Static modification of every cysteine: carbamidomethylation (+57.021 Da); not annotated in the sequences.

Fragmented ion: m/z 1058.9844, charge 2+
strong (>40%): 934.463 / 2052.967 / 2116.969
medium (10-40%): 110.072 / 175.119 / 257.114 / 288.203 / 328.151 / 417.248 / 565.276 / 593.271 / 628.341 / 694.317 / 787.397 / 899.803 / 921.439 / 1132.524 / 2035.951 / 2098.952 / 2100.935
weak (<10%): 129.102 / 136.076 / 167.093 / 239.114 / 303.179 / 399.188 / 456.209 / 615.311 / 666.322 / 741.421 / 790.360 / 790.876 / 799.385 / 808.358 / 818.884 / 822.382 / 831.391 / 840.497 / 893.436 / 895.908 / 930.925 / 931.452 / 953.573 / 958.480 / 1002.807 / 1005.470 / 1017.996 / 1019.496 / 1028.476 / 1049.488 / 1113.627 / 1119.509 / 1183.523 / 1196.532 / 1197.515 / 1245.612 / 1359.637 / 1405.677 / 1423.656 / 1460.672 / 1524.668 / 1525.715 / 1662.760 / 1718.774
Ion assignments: 175.119 [y1 +R]; 288.203 [y2 +I]; 417.248 [y3 +E]; 787.397 [y7]; 934.463 [y8 +F]; 1049.488 [y9 +D]; 1196.532 [y10 +M(+15.99)]; 1423.656 [y12 +NI]; 831.391 [y14++ +HT]; 1718.774 [y15 +G]; 930.925 [y17++ +AA]; 257.114 [b2 +(+27.99)-EV]; 328.151 [b3 +A]; 399.188 [b4 +A]; 456.209 [b5 +G]; 593.271 [b6 +H]; 694.317 [b7 +T]; 808.358 [b8 +N]; 921.439 [b9 +I]; 1183.523 [b11 +M(+15.99)D]; 1132.524 [y10-CH4SO]; 1245.612 [y11-CH4SO]; 799.385 [y14-CH4SO++]; 822.382 [y14-H2O++]; 790.360 [b8-H2O]; 1119.509 [b11-CH4SO]; 565.276 [a6]; 666.322 [a7]; 2116.969 [parent]; 110.072 [immonium H]
Sequence: (+27.99)-EVAAGHTNIM(+15.99)DFPSADEIR [0.90]
Modified residues: formylation on the N-terminus and oxidation on M10
Molecular formula: C89H137N25O33S
Calculated monoisotopic mass: 2115.9531 Da
Error: +0.5 ppm
Share of listed intensity explained: 59%
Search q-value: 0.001
Protein: Kinesin-like protein (Tb10.61.1750, Q388B7)
Protein's organism: Trypanosoma brucei
Observed mass: 2115.954 Da

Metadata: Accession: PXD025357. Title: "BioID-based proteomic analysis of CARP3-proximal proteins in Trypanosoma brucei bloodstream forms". The sample is from Trypanosoma brucei. The sample: material: cells; time: bloodstream form. Proteolysis: trypsin. Recorded on Q Exactive. These are deconvoluted peaks, so an ion of higher charge, the precursor included, can appear at its 1+ m/z.